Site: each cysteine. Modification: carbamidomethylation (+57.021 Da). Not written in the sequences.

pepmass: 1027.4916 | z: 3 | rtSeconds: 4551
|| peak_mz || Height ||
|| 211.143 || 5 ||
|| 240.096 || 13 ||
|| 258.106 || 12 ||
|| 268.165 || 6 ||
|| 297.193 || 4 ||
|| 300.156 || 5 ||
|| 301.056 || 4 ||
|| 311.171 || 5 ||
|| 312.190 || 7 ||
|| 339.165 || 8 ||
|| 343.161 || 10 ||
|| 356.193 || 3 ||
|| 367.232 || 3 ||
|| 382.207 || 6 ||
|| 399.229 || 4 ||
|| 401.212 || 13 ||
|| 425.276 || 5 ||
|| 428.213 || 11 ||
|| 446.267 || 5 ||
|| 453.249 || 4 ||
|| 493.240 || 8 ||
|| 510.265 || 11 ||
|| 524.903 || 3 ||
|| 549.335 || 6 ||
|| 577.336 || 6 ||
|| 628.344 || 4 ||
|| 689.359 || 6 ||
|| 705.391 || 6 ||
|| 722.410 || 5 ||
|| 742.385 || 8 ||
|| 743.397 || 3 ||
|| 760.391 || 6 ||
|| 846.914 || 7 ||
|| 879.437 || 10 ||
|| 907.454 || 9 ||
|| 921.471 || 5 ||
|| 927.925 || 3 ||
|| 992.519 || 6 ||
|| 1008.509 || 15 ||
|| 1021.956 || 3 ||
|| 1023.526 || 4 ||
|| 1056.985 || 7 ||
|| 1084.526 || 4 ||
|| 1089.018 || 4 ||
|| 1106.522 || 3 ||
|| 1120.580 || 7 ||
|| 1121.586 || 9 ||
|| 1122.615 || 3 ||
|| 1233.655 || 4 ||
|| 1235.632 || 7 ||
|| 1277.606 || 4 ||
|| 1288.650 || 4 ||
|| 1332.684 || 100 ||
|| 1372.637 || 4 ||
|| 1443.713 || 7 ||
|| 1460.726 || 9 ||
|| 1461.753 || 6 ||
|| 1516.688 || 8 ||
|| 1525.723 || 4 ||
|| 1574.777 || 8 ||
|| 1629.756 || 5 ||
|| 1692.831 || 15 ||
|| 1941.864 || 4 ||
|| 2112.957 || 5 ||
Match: not identified
Neutral mass: 3079.453 Da

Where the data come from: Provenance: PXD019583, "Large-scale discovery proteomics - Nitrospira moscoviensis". Source species: Nitrospira moscoviensis. Conditions of this sample: run type: fraction series; strain: M-1; genome: NZ_CP011801.1; material: cells; medium: NOB mineral salts medium with nitrite; setting: membrane bioreactor, steady state; extract: soluble protein fraction, high pH reversed-phase fractionated; fraction: high pH fraction 6. The proteins underwent trypsin digestion. Run on Q Exactive.